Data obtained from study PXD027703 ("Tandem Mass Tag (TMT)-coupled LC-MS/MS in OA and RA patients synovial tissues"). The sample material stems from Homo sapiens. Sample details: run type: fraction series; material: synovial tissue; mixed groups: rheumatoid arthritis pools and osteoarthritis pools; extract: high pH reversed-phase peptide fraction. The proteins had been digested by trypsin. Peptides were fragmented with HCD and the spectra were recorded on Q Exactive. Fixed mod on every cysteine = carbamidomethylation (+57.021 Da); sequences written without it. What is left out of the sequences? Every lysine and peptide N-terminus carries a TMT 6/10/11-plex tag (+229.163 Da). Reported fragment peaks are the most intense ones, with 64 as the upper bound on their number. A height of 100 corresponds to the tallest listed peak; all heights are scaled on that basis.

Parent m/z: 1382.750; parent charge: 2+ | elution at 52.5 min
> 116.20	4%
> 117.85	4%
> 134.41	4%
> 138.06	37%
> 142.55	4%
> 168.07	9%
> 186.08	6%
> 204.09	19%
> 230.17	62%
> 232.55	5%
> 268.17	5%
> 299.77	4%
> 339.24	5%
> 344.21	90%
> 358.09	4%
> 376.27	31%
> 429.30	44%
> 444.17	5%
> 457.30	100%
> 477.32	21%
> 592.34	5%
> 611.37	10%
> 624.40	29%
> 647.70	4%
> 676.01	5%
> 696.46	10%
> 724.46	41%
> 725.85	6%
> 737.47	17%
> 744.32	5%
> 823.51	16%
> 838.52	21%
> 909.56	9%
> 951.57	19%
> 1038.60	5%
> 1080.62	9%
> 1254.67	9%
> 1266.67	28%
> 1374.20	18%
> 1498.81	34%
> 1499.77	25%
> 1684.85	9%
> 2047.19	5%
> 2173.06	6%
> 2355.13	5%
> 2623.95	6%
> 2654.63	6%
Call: NLPGLVQEGEPFSEEATLFTK
Match confidence: 99%
Other possibilities: -
Chemical formula: C120[13C]8H200N26[15N]2O39 | Theoretical neutral mass: 2763.4737 Da | Intensity explained: 78% | Backbone bonds with an ion: 16 of 20 | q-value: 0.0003 | Protein's organism: Homo sapiens
Peaks accounted for:
b2+ 457.30
b1+ 344.21
whole tag 230.17
a2+ 429.30
b5+ 724.46
y11+ 1498.81
y1+ 376.27
y3+ 624.40
b10+ 1266.67
y5+ 838.52
y2+ 477.32
b7+ 951.57
precursor-NH3++ 1374.20
y4+ 737.47
b6+ 823.51
a5+ 696.46
b4+ 611.37
y6+ 909.56
y9+ 1254.67
y13+ 1684.85
b8+ 1080.62
internal QEGE 444.17
internal LPG 268.17
y7+ 1038.60